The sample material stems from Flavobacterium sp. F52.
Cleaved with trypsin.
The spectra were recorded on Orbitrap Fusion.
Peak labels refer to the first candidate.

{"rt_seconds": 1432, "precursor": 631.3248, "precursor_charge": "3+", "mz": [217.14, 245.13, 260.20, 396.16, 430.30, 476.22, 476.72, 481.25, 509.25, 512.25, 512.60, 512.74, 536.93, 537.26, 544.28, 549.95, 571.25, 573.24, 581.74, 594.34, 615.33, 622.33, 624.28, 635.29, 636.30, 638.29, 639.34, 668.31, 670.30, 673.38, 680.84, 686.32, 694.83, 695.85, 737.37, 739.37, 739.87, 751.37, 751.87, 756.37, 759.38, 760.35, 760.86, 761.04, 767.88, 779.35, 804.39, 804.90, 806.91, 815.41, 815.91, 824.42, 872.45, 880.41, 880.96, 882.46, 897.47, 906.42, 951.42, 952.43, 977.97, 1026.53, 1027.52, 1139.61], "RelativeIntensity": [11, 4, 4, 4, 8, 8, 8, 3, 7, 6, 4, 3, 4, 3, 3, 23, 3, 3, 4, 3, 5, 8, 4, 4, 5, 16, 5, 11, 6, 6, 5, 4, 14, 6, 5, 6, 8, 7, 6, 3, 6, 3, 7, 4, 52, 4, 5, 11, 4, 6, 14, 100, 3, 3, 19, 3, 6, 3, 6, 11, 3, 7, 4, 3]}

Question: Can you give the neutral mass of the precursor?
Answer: Neutral mass: 1890.953 Da; formula: (m/z − 1.00728) × 3.

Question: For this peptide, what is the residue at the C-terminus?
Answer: K, that is, lysine.

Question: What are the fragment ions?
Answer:
260.20  y2 +LK
430.30  y4 +GL
673.38  y6 +NE
897.47  y8 +SH
1026.53  y9 +E
1139.61  y10 +I
695.85  y12^2 +NH
739.37  y13^2 +S
767.88  y14^2 +G
512.25  y14^3
824.42  y15^2 +I
549.95  y15^3
880.96  y16^2 +I
245.13  b2 +MI
760.35  b14^2
759.38  y14-NH3^2
815.41  y15-H2O^2
815.91  y15-NH3^2
872.45  y16-NH3^2
217.14  a2
396.16  internal GSNH
739.87  y13^2 iso1

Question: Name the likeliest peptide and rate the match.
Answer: MIIGSNHIESHNEGLLK [secure]